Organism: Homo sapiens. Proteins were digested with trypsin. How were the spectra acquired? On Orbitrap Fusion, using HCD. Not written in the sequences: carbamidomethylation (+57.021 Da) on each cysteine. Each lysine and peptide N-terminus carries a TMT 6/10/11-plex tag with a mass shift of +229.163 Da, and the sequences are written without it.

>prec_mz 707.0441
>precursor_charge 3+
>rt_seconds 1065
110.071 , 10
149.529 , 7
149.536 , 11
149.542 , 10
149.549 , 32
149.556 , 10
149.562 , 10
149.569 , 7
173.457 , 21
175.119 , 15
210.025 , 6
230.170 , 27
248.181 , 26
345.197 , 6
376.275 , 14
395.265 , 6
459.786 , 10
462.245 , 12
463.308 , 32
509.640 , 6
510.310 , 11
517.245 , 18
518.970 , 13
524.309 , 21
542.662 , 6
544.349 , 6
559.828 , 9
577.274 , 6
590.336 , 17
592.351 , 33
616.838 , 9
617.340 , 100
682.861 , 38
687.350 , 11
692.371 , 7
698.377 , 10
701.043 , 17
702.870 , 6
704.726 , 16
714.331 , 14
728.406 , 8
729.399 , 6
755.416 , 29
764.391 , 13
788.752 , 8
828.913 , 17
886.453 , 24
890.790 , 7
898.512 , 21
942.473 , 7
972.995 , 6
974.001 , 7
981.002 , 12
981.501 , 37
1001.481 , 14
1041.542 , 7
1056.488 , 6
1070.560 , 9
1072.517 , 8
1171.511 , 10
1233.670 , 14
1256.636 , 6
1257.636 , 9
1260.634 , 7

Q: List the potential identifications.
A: KTTEEADMYESK
Match probability: 0.99

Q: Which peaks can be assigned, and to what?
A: y1 +K = 376.275, y2 +S = 463.308, y3 +E = 592.351, y4 +Y = 755.416, y5 +M = 886.453, y6 +D = 1001.481, y7 +A = 1072.517, b3^2+ +KTT = 395.265, b4^2+ +E = 459.786, b5^2+ +E = 524.309, b6^2+ +A = 559.828, b7 +D = 1233.670, b7^2+ = 617.340, b8^2+ +M = 682.861, b9^2+ +Y = 764.391, b10^2+ +E = 828.913, precursor-18^3+ = 701.043, tag ion = 230.170

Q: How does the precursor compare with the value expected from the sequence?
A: We calculate m/z 707.0447, so the error is -0.9 ppm.

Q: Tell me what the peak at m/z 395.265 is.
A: At m/z 395.265 the ion is b3^2+, which denotes the first 3 residues (KTT), charge 2+.